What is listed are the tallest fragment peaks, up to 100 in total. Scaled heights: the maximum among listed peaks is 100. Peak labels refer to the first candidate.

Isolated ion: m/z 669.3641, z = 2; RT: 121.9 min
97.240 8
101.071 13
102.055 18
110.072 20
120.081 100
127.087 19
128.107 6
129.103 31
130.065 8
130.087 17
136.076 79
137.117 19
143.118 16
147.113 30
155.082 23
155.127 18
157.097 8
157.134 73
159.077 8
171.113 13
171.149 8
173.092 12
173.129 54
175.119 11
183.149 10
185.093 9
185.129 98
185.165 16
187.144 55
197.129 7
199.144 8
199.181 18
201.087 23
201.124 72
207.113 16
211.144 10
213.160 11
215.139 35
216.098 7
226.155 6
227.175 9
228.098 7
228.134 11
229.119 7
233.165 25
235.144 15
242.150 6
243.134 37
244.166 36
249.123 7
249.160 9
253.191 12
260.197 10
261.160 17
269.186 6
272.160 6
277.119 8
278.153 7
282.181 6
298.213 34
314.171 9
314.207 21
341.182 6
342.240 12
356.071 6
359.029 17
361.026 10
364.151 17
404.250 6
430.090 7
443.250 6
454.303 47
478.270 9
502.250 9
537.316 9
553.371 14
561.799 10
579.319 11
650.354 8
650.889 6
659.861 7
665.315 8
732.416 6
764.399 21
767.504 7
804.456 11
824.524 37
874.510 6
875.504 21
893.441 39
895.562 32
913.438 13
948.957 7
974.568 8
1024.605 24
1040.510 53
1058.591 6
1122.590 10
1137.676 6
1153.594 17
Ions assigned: {"y1 +K": 147.113, "y2 +M": 278.153, "y4 +SL": 478.270, "y5 +T": 579.319, "y6 +A": 650.354, "y7 +N": 764.399, "y8 +E": 893.441, "y9 +F": 1040.510, "y10 +L": 1153.594, "b2 +AL": 185.129, "b3 +L": 298.213, "y1-H2O": 129.103, "y1-NH3": 130.087, "a2": 157.134, "immonium E": 102.055, "immonium F": 120.081}
Peptide call: ALLFENATSLMK, secure, 99%
Modified residues: none; Backbone bonds with an ion: 9 of 11; Protein: LD45266p (Dmel\CG1575, Q9W3K4); Protein's organism: Drosophila melanogaster; Measured neutral mass: 1336.714 Da; Residues whose order the peaks leave open: A1-L2, S9-L10
Likely interfering peptide: SLLEAGTIVPLPK [z=2] - b2 201.124, y2 244.166, b3 314.207, b4 443.250, y4 454.303, y5 553.371, y7 767.504, y8 824.524, y9 895.562, y10 1024.605

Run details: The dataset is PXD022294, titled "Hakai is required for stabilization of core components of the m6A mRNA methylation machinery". Taxonomy: Drosophila melanogaster. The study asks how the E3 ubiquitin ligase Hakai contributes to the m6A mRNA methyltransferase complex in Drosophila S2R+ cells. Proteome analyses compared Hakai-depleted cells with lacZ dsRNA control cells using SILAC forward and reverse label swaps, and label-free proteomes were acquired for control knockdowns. Sample details: strain: S2R+; material: cells; silac mix: Hakai knockdown (heavy) vs lacZ control knockdown (light), forward. The proteins were cleaved with trypsin. For these measurements the instrument was Q Exactive Plus and fragmentation was done by HCD.